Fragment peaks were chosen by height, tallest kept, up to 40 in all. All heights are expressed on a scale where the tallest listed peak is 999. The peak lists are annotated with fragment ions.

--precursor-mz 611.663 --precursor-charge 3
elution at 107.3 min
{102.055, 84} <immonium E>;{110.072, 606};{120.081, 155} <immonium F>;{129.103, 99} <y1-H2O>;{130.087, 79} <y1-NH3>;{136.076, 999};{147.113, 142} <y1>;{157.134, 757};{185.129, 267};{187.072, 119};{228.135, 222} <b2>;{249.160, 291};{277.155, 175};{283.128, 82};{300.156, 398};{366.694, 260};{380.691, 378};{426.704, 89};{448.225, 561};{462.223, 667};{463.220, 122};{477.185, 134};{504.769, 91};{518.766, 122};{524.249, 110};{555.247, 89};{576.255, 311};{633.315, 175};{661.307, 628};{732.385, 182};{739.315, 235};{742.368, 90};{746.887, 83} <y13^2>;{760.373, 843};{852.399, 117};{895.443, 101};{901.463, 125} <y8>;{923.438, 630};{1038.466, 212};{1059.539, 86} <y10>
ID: LNIFTK[Carbamidomethyl]ASPETENALK (confidence 35%)

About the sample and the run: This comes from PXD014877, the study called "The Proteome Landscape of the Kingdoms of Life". Experimental condition: organism: Gallus gallus; fraction: high-pH fraction 7. The protease used was trypsin. The mass spectrometer used was Q Exactive, with HCD as the fragmentation method.